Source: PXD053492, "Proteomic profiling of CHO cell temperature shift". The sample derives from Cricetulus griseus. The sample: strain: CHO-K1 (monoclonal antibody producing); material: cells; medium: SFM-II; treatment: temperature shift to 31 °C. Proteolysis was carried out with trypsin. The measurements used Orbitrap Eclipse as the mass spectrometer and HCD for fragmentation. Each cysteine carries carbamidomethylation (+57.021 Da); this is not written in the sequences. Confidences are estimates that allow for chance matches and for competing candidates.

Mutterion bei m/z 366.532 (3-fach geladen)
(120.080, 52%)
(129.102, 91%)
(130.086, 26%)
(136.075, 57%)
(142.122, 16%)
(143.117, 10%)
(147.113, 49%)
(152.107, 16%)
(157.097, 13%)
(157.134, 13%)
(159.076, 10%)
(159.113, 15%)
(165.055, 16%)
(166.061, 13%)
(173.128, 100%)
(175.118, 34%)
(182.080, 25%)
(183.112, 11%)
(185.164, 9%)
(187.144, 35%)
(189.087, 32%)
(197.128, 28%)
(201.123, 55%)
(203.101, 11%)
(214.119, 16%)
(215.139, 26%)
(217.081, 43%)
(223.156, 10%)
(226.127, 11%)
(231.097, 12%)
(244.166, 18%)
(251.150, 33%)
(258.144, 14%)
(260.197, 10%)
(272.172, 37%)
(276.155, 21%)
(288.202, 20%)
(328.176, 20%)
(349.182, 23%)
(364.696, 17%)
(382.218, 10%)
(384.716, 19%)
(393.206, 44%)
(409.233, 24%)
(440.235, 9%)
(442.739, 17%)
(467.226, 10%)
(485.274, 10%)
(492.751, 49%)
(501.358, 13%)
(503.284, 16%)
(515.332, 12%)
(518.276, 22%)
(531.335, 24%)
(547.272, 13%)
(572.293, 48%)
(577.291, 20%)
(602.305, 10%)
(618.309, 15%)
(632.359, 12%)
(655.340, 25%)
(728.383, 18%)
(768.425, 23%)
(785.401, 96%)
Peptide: LSELHLEEK
Confidence in the match: high, 99%
Modifications: none
Calculated monoisotopic mass: 1096.5764 Da
Matched intensity: 34%
Bond coverage: 8 of 8
Protein: Diphthine--ammonia ligase (Dph6, G3H5P7)
Measured neutral mass: 1096.574 Da
Residues the ladder does not order: none
Assignments: y1-18 (129.102) | y1-17 (130.086) | y1 (147.113) | a2 (173.128) | b2-18 (183.112) | b2 (201.123) | y3^2 (203.101) | y2-18 (258.144) | y2 (276.155) | y5^2 (328.176) | y6^2 (384.716) | y7-18^2 (440.235) | SELH internal (467.226) | y8^2 (492.751) | y4 (518.276) | y5 (655.340) | y6 (768.425)